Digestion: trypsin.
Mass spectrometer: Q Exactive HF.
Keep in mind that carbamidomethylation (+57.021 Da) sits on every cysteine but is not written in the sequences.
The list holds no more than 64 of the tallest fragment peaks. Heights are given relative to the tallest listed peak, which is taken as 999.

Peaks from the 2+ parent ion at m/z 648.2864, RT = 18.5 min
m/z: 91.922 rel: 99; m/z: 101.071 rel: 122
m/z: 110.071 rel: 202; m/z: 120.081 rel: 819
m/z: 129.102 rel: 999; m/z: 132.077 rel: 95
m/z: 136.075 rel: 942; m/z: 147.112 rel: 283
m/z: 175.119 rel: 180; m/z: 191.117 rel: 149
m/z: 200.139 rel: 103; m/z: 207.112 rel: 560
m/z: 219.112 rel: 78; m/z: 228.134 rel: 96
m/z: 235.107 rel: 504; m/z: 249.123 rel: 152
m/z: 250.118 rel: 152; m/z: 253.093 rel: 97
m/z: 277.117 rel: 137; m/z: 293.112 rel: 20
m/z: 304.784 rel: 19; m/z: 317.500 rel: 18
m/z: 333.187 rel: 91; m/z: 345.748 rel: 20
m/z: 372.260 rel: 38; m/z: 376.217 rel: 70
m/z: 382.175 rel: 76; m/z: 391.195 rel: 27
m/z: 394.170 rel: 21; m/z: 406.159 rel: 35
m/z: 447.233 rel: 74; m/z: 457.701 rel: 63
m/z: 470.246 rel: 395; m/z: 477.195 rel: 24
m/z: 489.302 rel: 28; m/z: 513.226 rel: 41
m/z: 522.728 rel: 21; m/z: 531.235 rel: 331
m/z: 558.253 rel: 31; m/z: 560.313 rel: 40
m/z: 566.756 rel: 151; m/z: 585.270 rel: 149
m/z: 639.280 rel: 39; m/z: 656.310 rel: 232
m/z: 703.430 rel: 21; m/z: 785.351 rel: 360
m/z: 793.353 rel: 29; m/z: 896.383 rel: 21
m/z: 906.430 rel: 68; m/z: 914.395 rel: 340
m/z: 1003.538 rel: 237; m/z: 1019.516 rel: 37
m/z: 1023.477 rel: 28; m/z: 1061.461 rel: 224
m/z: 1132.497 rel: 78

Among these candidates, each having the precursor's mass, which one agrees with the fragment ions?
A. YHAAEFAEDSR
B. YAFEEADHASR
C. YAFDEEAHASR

B
Matches among the b and y ions: 3 for A, 14 for B and 11 for C.

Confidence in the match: 0.99
Matched peaks:
175.119 → y1
333.187 → y3
470.246 → y4
585.270 → y5
656.310 → y6
785.351 → y7
914.395 → y8
457.701 → y8++
1061.461 → y9
531.235 → y9++
1132.497 → y10
566.756 → y10++
235.107 → b2
382.175 → b3
896.383 → y8-H2O
207.112 → a2
639.280 → precursor-H2O++
191.117 → int. AF-CO
219.112 → int. AF
249.123 → int. FE-CO
253.093 → int. DH
277.117 → int. FE
406.159 → int. FEE
477.195 → int. AFEE
110.071 → imm. H
120.081 → imm. F
136.075 → imm. Y